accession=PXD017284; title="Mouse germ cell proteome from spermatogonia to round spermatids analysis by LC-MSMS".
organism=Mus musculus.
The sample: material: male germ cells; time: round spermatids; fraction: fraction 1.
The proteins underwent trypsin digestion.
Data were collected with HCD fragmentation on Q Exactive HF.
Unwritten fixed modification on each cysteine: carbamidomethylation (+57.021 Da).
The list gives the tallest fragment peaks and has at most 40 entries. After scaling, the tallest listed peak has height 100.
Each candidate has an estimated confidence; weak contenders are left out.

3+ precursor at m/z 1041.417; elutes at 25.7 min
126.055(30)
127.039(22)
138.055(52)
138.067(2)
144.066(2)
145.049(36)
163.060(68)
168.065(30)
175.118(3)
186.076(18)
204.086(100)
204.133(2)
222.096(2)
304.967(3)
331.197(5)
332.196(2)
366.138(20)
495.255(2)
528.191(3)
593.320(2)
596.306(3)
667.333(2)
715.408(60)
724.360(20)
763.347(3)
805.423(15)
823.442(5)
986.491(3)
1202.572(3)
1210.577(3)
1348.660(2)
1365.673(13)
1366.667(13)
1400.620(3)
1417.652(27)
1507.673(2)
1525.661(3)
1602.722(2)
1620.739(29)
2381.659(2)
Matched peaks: 204.133: y2, 332.196: y3, 495.255: y4, 596.306: y5, 667.333: y6, 724.360: y7, 823.442: y8, 986.491: y9, 1202.572: y11, 805.423: y8-H2O, 138.055: HexNAc fragment, 144.066: HexNAc fragment, 168.065: HexNAc-2H2O, 186.076: HexNAc-H2O, 204.086: HexNAc, 366.138: HexHexNAc, 528.191: Hex2HexNAc, 1417.652: Y0, 1620.739: Y1
Best hit: N(+1702.58)TTDYVGATYQGK isolated at M+2 (fairly high)
Modified residues: an N-glycan of composition HexNAc2Hex8 on N1
Elemental formula: C125H198N18O73
Matched intensity: 55%
Bond coverage: 9 of 12
From protein: Disintegrin and metalloproteinase domain-containing protein 2 (Adam2, Q60718)
Position in protein: 279-291
Species: Mus musculus
Stretches of unproven order: N1-T2, T3-D4, G12-K13